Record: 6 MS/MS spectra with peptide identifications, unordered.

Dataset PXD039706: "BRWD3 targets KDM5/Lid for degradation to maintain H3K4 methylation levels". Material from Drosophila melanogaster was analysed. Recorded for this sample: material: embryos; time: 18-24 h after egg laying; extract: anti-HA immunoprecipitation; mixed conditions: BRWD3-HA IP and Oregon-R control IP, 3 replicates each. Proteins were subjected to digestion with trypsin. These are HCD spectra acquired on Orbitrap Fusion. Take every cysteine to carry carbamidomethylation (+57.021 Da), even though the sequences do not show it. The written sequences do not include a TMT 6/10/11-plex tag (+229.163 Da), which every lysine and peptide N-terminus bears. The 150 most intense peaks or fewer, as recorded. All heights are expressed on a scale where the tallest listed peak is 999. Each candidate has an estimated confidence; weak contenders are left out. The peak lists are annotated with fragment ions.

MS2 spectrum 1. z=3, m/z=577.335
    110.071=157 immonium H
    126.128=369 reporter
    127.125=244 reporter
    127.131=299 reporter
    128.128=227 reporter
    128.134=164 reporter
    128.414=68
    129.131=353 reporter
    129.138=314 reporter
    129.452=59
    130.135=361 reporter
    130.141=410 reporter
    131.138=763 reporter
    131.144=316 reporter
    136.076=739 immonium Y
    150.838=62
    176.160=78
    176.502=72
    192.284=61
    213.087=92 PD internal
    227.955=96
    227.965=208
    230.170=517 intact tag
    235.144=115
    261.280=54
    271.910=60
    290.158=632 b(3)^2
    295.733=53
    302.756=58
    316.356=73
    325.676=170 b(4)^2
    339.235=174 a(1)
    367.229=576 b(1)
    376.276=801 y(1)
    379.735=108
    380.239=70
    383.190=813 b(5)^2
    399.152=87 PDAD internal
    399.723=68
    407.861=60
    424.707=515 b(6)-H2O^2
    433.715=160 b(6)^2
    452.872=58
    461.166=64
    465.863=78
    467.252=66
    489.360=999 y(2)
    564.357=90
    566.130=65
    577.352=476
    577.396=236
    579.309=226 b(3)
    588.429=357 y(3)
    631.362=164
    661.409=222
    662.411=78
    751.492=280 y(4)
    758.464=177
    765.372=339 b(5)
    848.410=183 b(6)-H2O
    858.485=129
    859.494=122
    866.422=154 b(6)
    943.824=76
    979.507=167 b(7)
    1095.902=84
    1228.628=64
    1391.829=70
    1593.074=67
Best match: HPDADTLYVLK
ID confidence: almost certain

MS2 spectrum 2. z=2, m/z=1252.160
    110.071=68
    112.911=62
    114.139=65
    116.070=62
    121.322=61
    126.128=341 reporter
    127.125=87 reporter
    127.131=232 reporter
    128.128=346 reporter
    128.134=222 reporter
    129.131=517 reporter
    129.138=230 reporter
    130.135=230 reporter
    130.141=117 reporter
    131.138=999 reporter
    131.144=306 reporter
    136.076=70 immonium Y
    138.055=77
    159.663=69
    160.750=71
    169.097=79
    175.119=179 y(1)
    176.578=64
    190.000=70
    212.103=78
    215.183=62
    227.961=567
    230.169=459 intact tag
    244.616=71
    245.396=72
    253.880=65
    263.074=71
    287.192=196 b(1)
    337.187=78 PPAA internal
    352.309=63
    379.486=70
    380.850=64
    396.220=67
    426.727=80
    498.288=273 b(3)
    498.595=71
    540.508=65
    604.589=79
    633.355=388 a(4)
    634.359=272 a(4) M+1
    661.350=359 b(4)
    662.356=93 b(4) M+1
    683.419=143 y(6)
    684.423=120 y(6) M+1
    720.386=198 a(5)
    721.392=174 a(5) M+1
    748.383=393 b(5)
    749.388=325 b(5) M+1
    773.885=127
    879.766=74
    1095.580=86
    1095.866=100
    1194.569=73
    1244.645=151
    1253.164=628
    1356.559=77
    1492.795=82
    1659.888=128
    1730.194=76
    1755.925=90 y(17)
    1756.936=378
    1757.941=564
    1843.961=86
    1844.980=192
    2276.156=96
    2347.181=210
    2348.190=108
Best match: GPNYSPPAAATSNSYLPANILR
ID confidence: highly likely

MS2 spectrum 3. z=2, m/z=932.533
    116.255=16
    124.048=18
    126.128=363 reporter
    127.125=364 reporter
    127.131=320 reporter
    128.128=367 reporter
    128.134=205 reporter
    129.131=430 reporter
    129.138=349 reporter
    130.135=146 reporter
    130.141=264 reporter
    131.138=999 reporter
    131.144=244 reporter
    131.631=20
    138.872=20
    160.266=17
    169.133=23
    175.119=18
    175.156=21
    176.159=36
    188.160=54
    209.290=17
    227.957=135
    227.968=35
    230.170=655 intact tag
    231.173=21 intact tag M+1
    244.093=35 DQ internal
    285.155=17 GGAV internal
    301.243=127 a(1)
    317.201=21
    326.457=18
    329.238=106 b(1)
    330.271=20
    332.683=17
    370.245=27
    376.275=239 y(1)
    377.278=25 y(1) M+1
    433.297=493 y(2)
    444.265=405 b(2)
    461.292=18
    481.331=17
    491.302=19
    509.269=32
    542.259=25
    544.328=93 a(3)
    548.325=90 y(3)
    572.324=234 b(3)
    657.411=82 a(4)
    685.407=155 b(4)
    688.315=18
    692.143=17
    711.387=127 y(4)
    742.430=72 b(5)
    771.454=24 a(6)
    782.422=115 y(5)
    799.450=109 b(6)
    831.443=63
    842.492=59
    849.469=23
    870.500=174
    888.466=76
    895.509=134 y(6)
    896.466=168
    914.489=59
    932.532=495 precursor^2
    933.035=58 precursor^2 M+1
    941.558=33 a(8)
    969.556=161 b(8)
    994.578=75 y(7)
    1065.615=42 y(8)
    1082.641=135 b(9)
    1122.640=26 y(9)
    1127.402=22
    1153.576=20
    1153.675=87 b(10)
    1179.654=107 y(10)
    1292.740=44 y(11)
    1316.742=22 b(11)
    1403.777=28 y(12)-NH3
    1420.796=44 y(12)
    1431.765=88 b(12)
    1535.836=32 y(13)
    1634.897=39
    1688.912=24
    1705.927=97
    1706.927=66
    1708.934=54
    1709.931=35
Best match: VDQLGGAVLAYDGK
ID confidence: almost certain

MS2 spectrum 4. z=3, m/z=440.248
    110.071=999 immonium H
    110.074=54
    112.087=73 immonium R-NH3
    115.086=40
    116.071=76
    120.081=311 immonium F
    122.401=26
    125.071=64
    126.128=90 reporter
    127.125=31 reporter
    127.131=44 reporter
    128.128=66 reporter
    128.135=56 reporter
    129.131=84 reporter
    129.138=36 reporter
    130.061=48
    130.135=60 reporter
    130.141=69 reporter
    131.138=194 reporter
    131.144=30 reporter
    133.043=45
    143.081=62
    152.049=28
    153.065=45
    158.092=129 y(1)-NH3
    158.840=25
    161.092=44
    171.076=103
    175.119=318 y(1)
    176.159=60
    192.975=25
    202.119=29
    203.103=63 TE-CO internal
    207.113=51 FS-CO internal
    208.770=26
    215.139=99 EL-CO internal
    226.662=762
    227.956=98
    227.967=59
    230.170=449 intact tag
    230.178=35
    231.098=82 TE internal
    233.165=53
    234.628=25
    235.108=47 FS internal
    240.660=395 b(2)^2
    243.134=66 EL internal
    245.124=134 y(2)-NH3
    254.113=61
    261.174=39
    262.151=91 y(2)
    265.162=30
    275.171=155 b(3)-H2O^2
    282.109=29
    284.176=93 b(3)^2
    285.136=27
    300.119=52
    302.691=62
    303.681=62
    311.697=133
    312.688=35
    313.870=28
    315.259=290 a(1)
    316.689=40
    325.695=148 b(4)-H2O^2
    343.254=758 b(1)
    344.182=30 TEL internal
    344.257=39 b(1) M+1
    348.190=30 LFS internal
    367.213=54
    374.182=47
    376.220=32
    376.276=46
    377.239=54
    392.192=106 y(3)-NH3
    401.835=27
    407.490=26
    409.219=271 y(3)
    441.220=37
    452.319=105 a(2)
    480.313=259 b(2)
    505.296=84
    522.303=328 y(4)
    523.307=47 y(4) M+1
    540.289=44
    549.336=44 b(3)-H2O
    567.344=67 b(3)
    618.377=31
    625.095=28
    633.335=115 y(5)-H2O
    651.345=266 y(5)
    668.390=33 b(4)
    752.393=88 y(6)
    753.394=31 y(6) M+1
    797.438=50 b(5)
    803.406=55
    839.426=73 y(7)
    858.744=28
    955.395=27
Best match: LHSTELFSR
ID confidence: almost certain

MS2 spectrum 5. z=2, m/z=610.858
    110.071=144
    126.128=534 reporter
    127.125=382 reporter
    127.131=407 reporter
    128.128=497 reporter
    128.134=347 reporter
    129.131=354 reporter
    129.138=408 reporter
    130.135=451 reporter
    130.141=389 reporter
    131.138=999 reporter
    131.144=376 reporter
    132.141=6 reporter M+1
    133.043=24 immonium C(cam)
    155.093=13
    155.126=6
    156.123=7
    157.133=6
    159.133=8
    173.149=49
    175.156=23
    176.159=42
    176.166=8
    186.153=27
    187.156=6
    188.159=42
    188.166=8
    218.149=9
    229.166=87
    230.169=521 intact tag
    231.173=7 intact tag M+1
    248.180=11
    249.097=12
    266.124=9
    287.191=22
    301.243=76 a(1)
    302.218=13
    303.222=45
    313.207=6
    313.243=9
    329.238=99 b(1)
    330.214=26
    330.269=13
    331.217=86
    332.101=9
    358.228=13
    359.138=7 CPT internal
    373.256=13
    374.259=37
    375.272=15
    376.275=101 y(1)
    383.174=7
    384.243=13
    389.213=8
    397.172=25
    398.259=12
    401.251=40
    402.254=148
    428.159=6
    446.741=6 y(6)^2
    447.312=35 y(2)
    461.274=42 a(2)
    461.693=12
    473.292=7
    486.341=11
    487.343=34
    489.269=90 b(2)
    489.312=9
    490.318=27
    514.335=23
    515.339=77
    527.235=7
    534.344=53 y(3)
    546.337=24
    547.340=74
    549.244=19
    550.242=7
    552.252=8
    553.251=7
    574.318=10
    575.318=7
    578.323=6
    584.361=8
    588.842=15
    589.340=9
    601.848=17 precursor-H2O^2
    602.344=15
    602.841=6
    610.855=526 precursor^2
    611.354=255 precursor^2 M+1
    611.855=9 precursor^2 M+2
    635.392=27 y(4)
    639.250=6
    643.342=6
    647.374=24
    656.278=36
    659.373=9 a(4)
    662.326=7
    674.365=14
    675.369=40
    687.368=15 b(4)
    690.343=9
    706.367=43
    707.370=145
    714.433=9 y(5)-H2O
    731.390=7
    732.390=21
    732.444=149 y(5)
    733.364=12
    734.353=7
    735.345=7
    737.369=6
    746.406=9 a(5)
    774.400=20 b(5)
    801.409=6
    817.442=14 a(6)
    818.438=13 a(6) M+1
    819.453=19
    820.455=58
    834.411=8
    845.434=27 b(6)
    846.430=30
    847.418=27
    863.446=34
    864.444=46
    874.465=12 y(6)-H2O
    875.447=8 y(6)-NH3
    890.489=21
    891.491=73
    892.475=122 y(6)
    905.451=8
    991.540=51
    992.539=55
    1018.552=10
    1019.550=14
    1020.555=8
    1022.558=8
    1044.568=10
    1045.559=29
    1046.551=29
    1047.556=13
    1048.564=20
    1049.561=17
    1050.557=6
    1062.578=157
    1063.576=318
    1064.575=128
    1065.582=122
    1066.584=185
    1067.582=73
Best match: VCPTSAK
ID confidence: almost certain

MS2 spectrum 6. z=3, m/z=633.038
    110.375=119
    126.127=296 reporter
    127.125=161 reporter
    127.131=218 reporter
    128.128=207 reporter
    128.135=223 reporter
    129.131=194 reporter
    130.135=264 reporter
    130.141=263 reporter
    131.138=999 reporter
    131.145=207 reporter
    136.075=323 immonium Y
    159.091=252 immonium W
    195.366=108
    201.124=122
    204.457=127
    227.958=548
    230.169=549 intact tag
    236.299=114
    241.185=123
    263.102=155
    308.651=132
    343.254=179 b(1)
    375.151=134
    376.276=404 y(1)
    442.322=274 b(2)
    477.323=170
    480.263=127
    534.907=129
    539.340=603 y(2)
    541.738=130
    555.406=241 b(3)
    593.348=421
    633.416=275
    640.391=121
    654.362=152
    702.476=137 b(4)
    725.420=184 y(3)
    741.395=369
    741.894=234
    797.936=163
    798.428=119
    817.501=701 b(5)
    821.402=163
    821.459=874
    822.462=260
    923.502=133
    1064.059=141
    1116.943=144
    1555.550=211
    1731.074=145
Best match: LVLFDINQWYK
ID confidence: almost certain